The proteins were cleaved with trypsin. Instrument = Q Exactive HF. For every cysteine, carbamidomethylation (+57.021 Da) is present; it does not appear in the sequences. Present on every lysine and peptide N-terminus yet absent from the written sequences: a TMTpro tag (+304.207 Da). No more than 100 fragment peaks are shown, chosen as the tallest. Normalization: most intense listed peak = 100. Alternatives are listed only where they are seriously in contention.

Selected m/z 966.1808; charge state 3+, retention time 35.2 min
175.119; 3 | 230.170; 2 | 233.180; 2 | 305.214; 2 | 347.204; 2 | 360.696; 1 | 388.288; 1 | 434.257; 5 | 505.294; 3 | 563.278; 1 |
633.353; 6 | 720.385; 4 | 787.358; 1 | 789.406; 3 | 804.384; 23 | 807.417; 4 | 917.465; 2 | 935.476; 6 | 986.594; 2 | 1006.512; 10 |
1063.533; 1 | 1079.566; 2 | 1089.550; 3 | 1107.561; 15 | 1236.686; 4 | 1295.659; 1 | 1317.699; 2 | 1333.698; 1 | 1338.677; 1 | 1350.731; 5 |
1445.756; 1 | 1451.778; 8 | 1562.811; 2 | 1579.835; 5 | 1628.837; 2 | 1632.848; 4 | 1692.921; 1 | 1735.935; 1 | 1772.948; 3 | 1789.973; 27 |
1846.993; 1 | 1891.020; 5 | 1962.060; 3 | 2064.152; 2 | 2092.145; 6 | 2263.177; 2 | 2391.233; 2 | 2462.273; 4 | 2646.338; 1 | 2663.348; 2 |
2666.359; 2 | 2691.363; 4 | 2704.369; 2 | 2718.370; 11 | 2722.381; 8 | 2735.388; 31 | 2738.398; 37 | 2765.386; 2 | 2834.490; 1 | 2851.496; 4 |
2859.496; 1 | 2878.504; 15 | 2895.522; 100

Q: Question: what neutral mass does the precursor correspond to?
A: 2895.521 Da, i.e. (m/z − 1.00728) × 3.

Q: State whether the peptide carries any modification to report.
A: Negative.

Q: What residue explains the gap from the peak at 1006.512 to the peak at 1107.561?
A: Taking the difference yields 101.049, in agreement with threonine (T), residue mass 101.048.

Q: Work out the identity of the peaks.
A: y14 1789.973 | y8 804.384 | b8 1107.561 | b7 1006.512 | y11 1451.778 | b3 633.353 | b6 935.476 | y12 1579.835 | y15 1891.020 | b1 434.257 | y10 1350.731 | y9 1236.686 | b4 720.385 | b5 807.417 | y16 1962.060 | b8-H2O 1089.550 | y1 175.119 | y14-NH3 1772.948 | b2 505.294 | b5-H2O 789.406 | y3 347.204 | tag ion 305.214 | b10 1317.699 | b6-H2O 917.465 | y12-NH3 1562.811 | internal-PLQTNK 986.594 | a8 1079.566 | y10-NH3 1333.698 | y13 1692.921 | y5 563.278 | y8-NH3 787.358 | b11 1445.756

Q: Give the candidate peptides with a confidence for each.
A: EAQSSQATPLQTNKPGSSEATR (0.99)

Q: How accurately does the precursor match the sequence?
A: The error is +0.8 ppm, given a calculated m/z of 966.1801.